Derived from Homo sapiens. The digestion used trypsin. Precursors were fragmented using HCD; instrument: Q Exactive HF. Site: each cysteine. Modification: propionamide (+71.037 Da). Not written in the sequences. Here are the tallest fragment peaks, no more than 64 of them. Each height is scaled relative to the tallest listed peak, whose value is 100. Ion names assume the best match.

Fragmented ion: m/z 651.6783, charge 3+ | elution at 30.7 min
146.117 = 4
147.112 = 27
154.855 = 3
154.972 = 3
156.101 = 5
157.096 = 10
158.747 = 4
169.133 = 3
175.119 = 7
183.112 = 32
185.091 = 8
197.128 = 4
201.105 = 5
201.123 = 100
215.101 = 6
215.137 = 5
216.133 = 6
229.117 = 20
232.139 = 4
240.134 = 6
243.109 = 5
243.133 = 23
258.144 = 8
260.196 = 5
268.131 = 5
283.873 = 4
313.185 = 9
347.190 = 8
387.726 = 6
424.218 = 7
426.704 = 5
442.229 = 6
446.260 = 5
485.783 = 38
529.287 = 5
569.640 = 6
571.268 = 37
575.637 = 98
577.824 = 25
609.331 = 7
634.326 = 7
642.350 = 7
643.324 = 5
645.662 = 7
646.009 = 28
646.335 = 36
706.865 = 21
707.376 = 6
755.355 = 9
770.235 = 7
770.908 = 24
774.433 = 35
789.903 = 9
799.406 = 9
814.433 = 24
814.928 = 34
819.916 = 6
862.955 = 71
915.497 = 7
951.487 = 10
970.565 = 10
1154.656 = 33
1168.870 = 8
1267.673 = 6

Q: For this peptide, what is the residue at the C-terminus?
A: Lysine, K.

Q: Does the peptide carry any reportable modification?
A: No, nothing to report.

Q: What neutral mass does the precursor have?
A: Computed: 1952.013 Da. Method: (m/z − 1.00728) × 3.

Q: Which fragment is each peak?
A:
| m/z | ion |
|---|---|
| 201.12 | a2 |
| 575.64 | y16+++ |
| 862.96 | y16++ |
| 485.78 | y9++ |
| 571.27 | int(PSKEE) |
| 646.34 | y6 |
| 774.43 | y7 |
| 814.93 | y15++ iso1 |
| 1154.66 | y11 |
| 646.01 | precursor-NH3+++ |
| 147.11 | y1 |
| 577.82 | y11++ |
| 814.43 | y15++ |
| 770.91 | y14++ |
| 706.87 | y13++ |
| 229.12 | b2 |
| 157.10 | int(PS-CO) |
| 970.57 | y9 |
| 313.19 | int(PSK) |
| 185.09 | int(PS) |
| 258.14 | y2-H2O |
| 347.19 | y3 |
| 645.66 | precursor-H2O+++ |
| 642.35 | y12++ |
| 387.73 | y7++ |
| 216.13 | int(SK) |
| 442.23 | int(PSKE) |
| 446.26 | y4 |
| 197.13 | int(VP) |
| 169.13 | int(VP-CO) |

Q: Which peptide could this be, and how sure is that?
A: EVPSKEEPSPVKAEVAEK
P(correct): 0.99